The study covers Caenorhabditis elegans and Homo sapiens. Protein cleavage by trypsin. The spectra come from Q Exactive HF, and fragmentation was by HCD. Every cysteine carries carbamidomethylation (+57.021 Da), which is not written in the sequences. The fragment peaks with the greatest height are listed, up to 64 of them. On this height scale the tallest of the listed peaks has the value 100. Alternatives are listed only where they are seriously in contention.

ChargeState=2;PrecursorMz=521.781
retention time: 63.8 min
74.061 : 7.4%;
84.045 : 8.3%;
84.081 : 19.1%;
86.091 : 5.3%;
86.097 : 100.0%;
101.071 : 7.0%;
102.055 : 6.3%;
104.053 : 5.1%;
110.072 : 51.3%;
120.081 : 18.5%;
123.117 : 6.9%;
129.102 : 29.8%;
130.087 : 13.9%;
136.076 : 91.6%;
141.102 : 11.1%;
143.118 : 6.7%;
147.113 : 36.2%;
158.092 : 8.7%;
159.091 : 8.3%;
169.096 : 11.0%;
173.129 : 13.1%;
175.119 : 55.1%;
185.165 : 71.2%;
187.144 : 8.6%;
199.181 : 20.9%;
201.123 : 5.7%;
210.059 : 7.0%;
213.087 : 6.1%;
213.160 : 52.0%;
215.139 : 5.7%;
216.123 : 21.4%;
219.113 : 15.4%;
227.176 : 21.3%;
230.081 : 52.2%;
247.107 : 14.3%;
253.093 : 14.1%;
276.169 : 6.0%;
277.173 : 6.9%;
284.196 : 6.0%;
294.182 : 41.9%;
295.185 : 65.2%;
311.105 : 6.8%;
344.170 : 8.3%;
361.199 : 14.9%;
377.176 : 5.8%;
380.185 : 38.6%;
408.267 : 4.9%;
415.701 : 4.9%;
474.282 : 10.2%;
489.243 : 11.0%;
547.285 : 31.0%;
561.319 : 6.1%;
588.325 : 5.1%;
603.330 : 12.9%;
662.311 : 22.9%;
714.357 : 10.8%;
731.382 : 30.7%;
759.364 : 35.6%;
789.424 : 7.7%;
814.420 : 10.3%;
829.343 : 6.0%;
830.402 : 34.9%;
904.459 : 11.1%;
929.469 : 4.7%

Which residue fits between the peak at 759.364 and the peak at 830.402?
The gap is 71.038, which matches alanine (A), residue mass 71.037.

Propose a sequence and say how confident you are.
IVAPDGLSDR - high

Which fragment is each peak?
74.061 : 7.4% ?;
84.045 : 8.3% ?;
84.081 : 19.1% ?;
86.091 : 5.3% ?;
86.097 : 100.0% imm. L/I;
101.071 : 7.0% ?;
102.055 : 6.3% ?;
104.053 : 5.1% ?;
110.072 : 51.3% ?;
120.081 : 18.5% ?;
123.117 : 6.9% ?;
129.102 : 29.8% ?;
130.087 : 13.9% ?;
136.076 : 91.6% ?;
141.102 : 11.1% ?;
143.118 : 6.7% ?;
147.113 : 36.2% ?;
158.092 : 8.7% y1-17;
159.091 : 8.3% ?;
169.096 : 11.0% ?;
173.129 : 13.1% ?;
175.119 : 55.1% y1;
185.165 : 71.2% a2;
187.144 : 8.6% ?;
199.181 : 20.9% ?;
201.123 : 5.7% ?;
210.059 : 7.0% ?;
213.087 : 6.1% ?;
213.160 : 52.0% b2;
215.139 : 5.7% ?;
216.123 : 21.4% ?;
219.113 : 15.4% ?;
227.176 : 21.3% ?;
230.081 : 52.2% ?;
247.107 : 14.3% ?;
253.093 : 14.1% ?;
276.169 : 6.0% ?;
277.173 : 6.9% ?;
284.196 : 6.0% b3;
294.182 : 41.9% ?;
295.185 : 65.2% ?;
311.105 : 6.8% ?;
344.170 : 8.3% ?;
361.199 : 14.9% ?;
377.176 : 5.8% y3;
380.185 : 38.6% y7(2+);
408.267 : 4.9% ?;
415.701 : 4.9% y8(2+);
474.282 : 10.2% ?;
489.243 : 11.0% ?;
547.285 : 31.0% y5;
561.319 : 6.1% ?;
588.325 : 5.1% ?;
603.330 : 12.9% ?;
662.311 : 22.9% y6;
714.357 : 10.8% ?;
731.382 : 30.7% ?;
759.364 : 35.6% y7;
789.424 : 7.7% ?;
814.420 : 10.3% ?;
829.343 : 6.0% ?;
830.402 : 34.9% y8;
904.459 : 11.1% ?;
929.469 : 4.7% y9

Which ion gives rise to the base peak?
The identity of the m/z 86.097 peak is imm. L/I: the immonium ion of leucine or isoleucine.